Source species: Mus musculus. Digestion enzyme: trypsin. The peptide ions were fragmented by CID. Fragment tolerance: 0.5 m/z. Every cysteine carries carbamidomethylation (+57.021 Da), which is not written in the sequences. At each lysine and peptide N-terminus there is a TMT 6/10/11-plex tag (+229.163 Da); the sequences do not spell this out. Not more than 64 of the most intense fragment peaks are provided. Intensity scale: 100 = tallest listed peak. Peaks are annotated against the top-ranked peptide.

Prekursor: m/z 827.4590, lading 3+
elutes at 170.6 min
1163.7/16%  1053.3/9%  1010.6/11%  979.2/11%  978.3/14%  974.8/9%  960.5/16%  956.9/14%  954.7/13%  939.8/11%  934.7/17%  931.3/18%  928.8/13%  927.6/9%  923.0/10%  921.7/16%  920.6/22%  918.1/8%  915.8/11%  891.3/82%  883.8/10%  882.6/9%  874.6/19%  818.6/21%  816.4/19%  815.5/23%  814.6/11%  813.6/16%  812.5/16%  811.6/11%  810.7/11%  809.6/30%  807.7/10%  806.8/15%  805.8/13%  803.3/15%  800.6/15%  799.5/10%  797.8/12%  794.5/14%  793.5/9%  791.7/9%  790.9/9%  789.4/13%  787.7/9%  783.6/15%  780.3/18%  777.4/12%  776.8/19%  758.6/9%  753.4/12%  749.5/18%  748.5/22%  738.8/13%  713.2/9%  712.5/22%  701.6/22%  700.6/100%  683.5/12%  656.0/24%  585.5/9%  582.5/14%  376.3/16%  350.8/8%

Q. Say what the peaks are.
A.
ion	m/z
y1+	376.3
y4+	700.6
y5+	813.6
y6+	928.8
b3+	585.5
b4+	748.5
b6+	920.6
b8+	1163.7
b8++	582.5
b9++	656.0
b10++	712.5
b13++	891.3
b14++ or y14-H2O++	939.8
y4+ isotope	701.6
b6+ isotope	921.7

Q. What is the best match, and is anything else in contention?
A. EILYTANEFLEDLPLNK - 99%

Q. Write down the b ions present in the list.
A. b3, b4, b6, b8, b9, b10 and b13.

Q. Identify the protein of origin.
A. Interferon-induced protein 44 (Ifi44, Q8BV66), residues 406 to 422.

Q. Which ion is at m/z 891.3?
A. The peak at m/z 891.3 comes from b13++, that is, the first 13 residues (EILYTANEFLEDL), charge 2+.

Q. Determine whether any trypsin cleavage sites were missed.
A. No missed cleavages.